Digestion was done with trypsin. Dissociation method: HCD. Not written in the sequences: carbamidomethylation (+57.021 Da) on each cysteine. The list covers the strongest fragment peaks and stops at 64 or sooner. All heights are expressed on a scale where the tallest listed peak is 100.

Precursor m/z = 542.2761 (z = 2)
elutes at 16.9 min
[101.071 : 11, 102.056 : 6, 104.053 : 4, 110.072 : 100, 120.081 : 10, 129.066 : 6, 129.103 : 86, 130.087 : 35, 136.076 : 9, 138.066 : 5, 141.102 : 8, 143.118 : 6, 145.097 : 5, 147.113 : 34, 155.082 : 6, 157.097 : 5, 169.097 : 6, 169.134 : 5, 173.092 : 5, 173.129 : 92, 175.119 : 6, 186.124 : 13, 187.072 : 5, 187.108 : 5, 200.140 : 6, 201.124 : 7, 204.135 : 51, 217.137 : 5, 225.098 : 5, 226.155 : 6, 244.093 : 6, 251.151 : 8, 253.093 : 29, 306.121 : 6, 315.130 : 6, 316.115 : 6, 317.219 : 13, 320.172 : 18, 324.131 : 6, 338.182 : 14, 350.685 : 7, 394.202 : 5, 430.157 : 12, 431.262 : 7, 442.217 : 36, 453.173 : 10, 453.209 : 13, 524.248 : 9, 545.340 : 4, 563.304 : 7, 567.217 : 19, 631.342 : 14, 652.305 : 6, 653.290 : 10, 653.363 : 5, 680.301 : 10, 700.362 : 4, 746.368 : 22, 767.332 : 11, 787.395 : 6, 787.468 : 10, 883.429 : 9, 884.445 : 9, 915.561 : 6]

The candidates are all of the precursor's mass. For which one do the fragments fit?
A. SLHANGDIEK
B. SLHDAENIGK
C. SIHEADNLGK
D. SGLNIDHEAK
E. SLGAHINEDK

SLHDAENIGK, labeled B. Looking at matched b and y ions, we get 6 for A, 14 for B, 11 for C, 1 for D and 4 for E.

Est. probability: 0.99
Annotation:
ion	m/z
E immonium	102.056
H immonium	110.072
y1-H2O	129.103
y1-NH3	130.087
y1	147.113
a2	173.129
y2-H2O	186.124
int(DA)	187.072
y2-NH3	187.108
b2	201.124
y2	204.135
int(HD-CO)	225.098
int(EN)	244.093
int(LH)	251.151
int(HD)	253.093
int(AEN)	315.130
int(DAE)	316.115
y3	317.219
b3-H2O	320.172
int(HDA)	324.131
b3	338.182
int(DAEN)	430.157
y4	431.262
y8(2+)	442.217
int(HDAE)	453.173
b4	453.209
b5	524.248
y6	631.342
b6	653.290
y7	746.368
b7	767.332
y8	883.429